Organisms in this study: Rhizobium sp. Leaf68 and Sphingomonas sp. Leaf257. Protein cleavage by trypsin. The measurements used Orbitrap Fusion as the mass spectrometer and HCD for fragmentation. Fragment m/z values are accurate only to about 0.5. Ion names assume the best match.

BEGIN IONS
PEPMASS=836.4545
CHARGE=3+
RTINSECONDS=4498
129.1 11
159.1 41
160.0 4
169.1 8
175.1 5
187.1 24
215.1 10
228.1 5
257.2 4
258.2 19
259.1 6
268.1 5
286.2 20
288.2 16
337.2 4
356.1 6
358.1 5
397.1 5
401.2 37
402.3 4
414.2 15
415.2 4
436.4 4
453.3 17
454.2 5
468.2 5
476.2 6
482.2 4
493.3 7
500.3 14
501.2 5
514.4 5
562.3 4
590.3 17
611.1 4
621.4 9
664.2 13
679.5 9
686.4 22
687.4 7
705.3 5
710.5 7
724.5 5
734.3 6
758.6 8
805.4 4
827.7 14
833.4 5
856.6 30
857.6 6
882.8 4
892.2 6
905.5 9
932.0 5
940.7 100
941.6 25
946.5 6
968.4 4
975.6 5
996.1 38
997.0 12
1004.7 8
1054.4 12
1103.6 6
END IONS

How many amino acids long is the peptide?
Its length is 24 residues.

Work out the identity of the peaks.
y19(2+) = 940.7; W immonium = 159.1; b3 = 401.2; y17(2+) = 856.6; a2 = 187.1; y8(2+) = 453.3; y5 = 590.3; b4 = 500.3; y21(2+) = 1054.4; b2 = 215.1; y8 = 905.5; y12-H2O(2+) or y19-H2O(3+) = 621.4; y15(2+) = 758.6; b11-NH3 = 1103.6; y1 = 175.1; b4 iso1 = 501.2; b9-NH3 = 975.6; y6 = 705.3; y2-NH3 = 257.2

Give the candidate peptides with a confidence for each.
* TIWVQPAPVAGKPASVTVDMGQVR: confident